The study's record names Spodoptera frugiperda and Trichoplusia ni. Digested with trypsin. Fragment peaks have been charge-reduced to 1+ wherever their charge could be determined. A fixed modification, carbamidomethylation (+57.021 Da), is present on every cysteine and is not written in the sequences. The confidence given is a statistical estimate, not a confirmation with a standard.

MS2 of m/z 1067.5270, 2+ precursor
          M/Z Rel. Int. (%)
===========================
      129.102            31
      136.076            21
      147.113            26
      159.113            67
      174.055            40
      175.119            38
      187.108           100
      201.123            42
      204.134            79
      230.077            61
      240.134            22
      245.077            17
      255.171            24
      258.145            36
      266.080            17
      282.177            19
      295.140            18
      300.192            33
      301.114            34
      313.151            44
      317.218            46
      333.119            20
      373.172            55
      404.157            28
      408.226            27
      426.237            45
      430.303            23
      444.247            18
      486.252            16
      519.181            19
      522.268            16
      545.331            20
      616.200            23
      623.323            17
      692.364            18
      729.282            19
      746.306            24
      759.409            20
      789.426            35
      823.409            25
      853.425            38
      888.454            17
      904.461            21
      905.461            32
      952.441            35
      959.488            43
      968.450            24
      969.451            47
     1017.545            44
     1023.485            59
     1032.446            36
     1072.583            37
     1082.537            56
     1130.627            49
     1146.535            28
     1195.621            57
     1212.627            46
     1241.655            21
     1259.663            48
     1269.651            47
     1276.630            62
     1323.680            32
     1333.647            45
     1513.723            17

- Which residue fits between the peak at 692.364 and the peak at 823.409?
  Gap: 131.045 | Match: methionine (M) | Residue mass: 131.040

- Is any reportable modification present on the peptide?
  Yes, the peptide is modified: oxidation on M16.

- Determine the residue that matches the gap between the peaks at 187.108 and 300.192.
  The two peaks differ by 113.084; this matches leucine or isoleucine (L/I), residue mass 113.084.

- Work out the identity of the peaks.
  147.113 [y1], 204.134 [y2], 317.218 [y3], 430.303 [y4], 545.331 [y5], 692.364 [y6], 823.409 [y7], 952.441 [y8], 1023.485 [y9], 1276.630 [y12], 1333.647 [y13], 187.108 [b2], 300.192 [b3], 444.247 [b5], 129.102 [y1-18], 759.409 [y7-64], 888.454 [y8-64], 959.488 [y9-64], 1212.627 [y12-64], 1269.651 [y13-64], 1513.723 [y15-64], 426.237 [b5-18], 159.113 [a2], 240.134 [int. ISG-18], 258.145 [int. ISG], 373.172 [int. SGLD]

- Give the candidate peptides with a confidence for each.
  SVISGLDEGPGVAEMM[Oxidation]DLLGK
Match confidence: 95%
Could also be: nothing close

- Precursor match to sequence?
  Calculation gives m/z 1067.5240, hence an error of +2.9 ppm.

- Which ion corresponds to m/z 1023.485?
  m/z 1023.485 corresponds to y9, i.e. the last 9 residues (AEMMDLLGK), charge 1+.